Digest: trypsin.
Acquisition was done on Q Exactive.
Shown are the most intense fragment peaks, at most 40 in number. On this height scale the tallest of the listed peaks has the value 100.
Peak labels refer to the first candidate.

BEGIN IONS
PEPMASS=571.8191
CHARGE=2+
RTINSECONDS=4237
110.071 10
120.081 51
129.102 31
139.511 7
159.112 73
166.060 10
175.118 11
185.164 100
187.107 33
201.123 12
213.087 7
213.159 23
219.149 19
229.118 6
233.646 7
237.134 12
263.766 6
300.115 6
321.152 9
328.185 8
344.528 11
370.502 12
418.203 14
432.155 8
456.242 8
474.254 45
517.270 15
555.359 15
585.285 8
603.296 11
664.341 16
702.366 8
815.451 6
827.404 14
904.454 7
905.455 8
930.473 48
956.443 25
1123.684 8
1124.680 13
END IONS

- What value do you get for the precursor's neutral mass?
  Mass (neutral) 1141.624 Da, computed as (m/z − 1.00728) × 2.

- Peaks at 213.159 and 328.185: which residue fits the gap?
  Gap of 115.026 observed, consistent with residue mass 115.027 for aspartate (D).

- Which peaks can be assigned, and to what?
  129.102: y1-H2O, 185.164: a2, 213.159: b2, 328.185: b3, 456.242: y4-H2O, 474.254: y4, 585.285: y5-H2O, 603.296: y5, 702.366: y6, 815.451: y7, 930.473: y8

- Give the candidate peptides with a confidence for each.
  LVDIVEPTEK (confidence 0.99)

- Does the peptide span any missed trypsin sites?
  There are none.

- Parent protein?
  Small ribosomal subunit protein uS10 (rpsJ, P0A7R7, Escherichia coli), residues 73 to 82.

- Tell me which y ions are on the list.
  y4, y5, y6, y7 and y8.